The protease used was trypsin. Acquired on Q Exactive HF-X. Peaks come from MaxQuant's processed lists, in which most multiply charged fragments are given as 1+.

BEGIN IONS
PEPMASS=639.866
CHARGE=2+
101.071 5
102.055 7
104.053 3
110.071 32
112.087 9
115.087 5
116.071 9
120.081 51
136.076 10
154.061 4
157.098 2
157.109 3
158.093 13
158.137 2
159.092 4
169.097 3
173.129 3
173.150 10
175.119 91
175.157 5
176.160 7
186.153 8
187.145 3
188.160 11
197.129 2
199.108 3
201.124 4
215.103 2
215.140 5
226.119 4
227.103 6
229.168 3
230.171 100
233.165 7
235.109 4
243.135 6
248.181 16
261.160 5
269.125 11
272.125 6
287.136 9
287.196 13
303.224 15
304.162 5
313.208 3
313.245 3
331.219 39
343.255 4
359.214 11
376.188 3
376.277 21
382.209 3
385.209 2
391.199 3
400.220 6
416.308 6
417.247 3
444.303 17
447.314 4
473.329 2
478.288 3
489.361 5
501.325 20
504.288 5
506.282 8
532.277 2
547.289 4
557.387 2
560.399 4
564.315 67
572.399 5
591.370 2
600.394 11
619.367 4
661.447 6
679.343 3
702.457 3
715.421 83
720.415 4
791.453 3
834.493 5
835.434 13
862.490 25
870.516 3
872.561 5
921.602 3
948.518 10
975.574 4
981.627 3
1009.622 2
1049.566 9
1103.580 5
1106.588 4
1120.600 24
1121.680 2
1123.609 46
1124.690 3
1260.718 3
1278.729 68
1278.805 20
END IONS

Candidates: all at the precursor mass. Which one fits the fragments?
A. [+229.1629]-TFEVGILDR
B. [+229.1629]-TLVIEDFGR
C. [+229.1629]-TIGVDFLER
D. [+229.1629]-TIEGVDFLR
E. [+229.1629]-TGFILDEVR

C, which is [+229.1629]-TIGVDFLER. Per candidate, the matched b and y ions number 4 for A, 5 for B, 14 for C, 5 for D and 3 for E.

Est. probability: 99%
Peak labels: 175.119 = y1 +R, 304.162 = y2 +E, 417.247 = y3 +L, 564.315 = y4 +F, 679.343 = y5 +D, 835.434 = y7 +GV, 948.518 = y8 +I, 331.219 = b1 +[+229.1629]-T, 444.303 = b2 +I, 501.325 = b3 +G, 600.394 = b4 +V, 715.421 = b5 +D, 862.490 = b6 +F, 975.574 = b7 +L, 157.109 = y1-H2O, 158.093 = y1-NH3, 287.136 = y2-NH3, 400.220 = y3-NH3, 547.289 = y4-NH3, 303.224 = a1, 416.308 = a2, 473.329 = a3, 572.399 = a4, 834.493 = a6, 1278.729 = parent, 157.098 = int. GV, 215.103 = int. VD, 215.140 = int. LE-CO, 233.165 = int. FL-CO, 243.135 = int. LE, 261.160 = int. FL, 272.125 = int. GVD, 376.188 = int. DFL, 385.209 = int. IGVD, 102.055 = E immonium, 112.087 = R-NH3 immonium, 120.081 = F immonium, 230.171 = intact tag